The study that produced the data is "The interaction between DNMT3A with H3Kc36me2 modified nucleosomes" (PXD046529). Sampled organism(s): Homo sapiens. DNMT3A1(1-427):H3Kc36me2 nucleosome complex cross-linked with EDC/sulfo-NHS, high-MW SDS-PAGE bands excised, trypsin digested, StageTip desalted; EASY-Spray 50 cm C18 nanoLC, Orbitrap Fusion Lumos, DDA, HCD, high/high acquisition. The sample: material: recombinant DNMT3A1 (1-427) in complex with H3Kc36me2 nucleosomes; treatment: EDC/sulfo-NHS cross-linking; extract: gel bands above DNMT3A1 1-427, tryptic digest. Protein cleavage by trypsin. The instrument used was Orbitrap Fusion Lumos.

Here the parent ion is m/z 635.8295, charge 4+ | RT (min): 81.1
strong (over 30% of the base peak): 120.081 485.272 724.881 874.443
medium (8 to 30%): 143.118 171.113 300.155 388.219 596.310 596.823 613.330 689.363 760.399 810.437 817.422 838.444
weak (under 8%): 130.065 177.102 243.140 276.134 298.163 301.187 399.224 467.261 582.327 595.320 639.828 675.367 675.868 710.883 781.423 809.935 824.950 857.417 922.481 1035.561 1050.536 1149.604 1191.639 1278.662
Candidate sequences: unknown